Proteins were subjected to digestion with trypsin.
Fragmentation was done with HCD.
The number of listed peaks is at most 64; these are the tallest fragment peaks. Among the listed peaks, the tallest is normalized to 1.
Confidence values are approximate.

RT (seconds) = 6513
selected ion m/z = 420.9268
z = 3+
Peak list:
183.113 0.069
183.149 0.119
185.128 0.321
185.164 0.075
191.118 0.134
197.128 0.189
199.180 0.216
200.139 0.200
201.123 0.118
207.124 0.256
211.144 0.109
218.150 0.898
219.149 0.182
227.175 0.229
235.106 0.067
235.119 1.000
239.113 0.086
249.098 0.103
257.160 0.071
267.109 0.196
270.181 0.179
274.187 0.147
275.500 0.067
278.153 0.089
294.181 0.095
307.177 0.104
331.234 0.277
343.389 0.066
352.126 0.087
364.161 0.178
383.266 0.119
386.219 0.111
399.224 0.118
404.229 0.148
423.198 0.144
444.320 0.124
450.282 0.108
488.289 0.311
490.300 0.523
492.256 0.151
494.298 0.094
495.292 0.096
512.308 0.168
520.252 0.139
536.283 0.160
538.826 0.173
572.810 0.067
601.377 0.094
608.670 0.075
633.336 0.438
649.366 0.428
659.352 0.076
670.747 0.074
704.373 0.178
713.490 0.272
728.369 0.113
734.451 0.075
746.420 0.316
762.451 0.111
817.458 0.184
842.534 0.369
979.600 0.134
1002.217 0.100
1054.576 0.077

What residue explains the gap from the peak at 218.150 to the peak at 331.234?
That is a gap of 113.084, so it matches leucine or isoleucine (L/I) (residue mass 113.084).

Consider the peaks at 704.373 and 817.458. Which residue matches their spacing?
The gap comes to 113.085. The residue that fits is leucine or isoleucine (L/I), residue mass 113.084.

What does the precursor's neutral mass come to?
By the relation M = (m/z − 1.00728) × 3, M is 1259.759 Da.

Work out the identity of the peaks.
218.15: y2 +AK | 331.23: y3 +I | 444.32: y4 +L | 713.49: y7 +GVL | 842.53: y8 +E | 979.60: y9 +H | 490.30: y9++ | 538.83: y10++ +P | 185.13: b2 +LA | 704.37: b7 | 817.46: b8 +L | 200.14: y2-H2O | 201.12: y2-NH3 | 270.18: int GVL | 364.16: int PHE | 383.27: int GVLL | 399.22: int EGVL | 423.20: int HEGV | 520.25: int PHEGV | 633.34: int PHEGVL

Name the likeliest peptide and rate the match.
1. LAPHEGVLLIAK	0.99

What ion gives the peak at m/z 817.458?
The m/z 817.458 peak is b8, meaning the first 8 residues (LAPHEGVL), charge 1+.

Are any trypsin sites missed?
Count: 0.

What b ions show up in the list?
b2, b7 and b8.